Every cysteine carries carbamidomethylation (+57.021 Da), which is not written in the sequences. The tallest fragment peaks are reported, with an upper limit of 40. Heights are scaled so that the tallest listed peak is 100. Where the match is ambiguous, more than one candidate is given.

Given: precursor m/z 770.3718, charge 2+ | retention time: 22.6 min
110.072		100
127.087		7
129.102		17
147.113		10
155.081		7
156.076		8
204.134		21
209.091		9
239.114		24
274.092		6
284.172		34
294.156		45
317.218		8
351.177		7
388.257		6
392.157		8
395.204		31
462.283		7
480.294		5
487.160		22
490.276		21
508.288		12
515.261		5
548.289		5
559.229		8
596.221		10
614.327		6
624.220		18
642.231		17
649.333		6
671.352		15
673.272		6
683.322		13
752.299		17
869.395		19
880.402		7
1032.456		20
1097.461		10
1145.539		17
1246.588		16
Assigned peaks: 147.113: y1, 284.172: y2, 559.229: y4, 673.272: y5, 869.395: y7, 1032.456: y8, 1145.539: y9, 1246.588: y10, 294.156: b3, 395.204: b4, 508.288: b5, 671.352: b6, 683.322: y11-18(2+), 490.276: b5-18, 129.102: a2, 480.294: a5, 239.114: int HT, 487.160: int PNCD, 515.261: int HTLY, 624.220: int PNCDH, 110.072: imm. H
Peptide candidates:
1. GVHTLYVPNCDHK (confident, 98%)
Chemical formula: C67H102N20O20S
Precursor mass error: -0.6 ppm
Bond coverage: 8 of 12
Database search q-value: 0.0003
Taxon: Canis lupus
Likely interfering peptide: EPGCGCCATCALGK, 2+, precursor 770.80. Ions: 204.134: y2, 317.218: y3, 388.257: y4, 548.289: y5, 649.333: y6, 880.402: y8, 1097.461: y10

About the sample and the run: Species: Canis lupus familiaris. Experimental condition: strain: adipose-derived mesenchymal stem cells; material: secretome (conditioned culture medium); health: healthy donor; medium: serum-free DMEM low glucose, 48 h; extract: TCA/deoxycholate protein precipitation, trypsin digest. Proteins were subjected to digestion with trypsin. MS/MS acquired on Q Exactive Plus.